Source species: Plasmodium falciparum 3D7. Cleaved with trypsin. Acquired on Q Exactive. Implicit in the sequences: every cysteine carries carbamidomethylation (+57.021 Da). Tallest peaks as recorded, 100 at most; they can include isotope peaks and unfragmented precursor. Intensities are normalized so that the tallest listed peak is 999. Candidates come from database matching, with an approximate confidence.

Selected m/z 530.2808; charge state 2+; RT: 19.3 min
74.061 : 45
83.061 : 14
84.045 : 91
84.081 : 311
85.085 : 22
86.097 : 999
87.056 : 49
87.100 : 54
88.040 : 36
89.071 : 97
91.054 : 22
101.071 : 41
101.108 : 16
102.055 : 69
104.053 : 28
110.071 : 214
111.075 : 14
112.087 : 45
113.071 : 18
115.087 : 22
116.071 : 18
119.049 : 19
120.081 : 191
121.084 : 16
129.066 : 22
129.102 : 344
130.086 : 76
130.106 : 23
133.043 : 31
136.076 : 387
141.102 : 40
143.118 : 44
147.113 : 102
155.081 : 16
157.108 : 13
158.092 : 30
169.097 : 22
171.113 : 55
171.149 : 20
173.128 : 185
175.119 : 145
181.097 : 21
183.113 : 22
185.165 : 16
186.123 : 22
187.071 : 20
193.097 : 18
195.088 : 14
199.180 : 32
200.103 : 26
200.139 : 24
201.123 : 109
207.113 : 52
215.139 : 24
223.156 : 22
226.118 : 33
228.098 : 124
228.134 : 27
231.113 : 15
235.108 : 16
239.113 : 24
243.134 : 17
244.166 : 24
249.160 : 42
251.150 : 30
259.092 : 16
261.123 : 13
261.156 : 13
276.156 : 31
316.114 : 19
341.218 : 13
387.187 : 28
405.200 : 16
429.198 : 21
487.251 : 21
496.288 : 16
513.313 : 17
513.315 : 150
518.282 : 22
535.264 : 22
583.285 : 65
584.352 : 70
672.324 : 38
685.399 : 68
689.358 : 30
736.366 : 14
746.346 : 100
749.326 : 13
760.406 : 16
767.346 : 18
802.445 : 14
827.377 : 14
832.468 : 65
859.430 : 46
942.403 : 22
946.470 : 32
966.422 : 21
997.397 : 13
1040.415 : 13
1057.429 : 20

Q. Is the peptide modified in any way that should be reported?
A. No, nothing to report.

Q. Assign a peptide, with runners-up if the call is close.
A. LGEEIIEEK
Estimated probability: 0.99

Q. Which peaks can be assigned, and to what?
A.
86.097: imm(L/I)
129.102: y1-H2O
84.081: imm(K-NH3)
147.113: y1
84.045: imm(E-H2O)
130.086: y1-NH3
102.055: imm(E)
171.113: b2
87.100: imm(L/I)+i
143.118: a2
946.470: y8
276.156: y2
387.187: y3-H2O
130.106: y1-H2O+i
85.085: imm(K-NH3)+i
518.282: y4
429.198: b4
316.114: internal-GEE
405.200: y3
101.108: imm(K)
760.406: y6

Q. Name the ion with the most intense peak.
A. The peak at m/z 86.097 is assigned to imm(L/I), which represents the immonium ion of leucine or isoleucine.

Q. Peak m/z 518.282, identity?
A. m/z 518.282 = y4; the last 4 residues (IEEK), charge 1+.

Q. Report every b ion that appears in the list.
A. b2 and b4.